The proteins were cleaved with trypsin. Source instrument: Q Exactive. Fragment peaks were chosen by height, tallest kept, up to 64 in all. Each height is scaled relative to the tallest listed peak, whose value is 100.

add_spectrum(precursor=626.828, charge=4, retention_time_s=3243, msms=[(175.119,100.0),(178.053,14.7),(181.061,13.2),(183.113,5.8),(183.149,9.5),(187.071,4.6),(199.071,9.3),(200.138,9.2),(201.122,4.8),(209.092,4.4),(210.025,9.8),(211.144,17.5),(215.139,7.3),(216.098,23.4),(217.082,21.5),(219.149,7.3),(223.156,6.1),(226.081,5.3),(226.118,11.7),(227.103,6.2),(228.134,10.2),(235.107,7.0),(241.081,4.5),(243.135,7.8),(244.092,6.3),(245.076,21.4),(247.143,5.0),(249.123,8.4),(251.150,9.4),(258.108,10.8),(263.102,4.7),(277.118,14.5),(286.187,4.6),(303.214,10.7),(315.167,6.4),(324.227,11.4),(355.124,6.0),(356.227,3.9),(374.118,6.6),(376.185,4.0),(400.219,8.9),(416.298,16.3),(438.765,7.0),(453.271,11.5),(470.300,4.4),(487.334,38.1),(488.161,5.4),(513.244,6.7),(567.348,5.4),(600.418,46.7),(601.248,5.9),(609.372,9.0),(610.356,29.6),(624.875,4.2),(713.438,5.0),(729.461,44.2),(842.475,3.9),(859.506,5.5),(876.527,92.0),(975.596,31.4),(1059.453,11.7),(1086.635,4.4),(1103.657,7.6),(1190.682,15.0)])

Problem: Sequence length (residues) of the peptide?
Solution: The peptide is 22 residues long.

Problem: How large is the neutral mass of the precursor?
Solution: (m/z − 1.00728) × 4 = 2503.283 Da.

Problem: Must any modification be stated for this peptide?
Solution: No, none to report.

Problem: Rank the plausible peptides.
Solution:
1) AADEENLNKSEISQVFEIALKR [99%]

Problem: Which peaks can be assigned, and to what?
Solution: {"y1+": 175.119, "y7+": 876.527, "y5+": 600.418, "y6+": 729.461, "y4+": 487.334, "y8+": 975.596, "int(SQ)": 216.098, "int(SE)": 217.082, "int(DE)": 245.076, "y3+": 416.298, "y10+": 1190.682, "int(FE)": 277.118, "b3+": 258.108, "y2+": 303.214, "int(NL)": 228.134, "int(SE-H2O)": 199.071, "y3-NH3++": 200.138, "int(FE-CO)": 249.123, "int(EI)": 243.135, "y9+": 1103.657, "int(EI-CO)": 215.139, "int(VF-CO)": 219.149, "y7++": 438.765, "int(DEE)": 374.118, "int(SQV)": 315.167, "int(EN)": 244.092, "int(IS-H2O)": 183.113, "y7-NH3+": 859.506, "int(DEEN)": 488.161, "int(EN-H2O)": 226.081, "int(VF)": 247.143, "int(IS)": 201.122, "int(AD)": 187.071, "y2-NH3+": 286.187, "y9-NH3+": 1086.635, "int(VFE)": 376.185, "y6-H2O++": 356.227}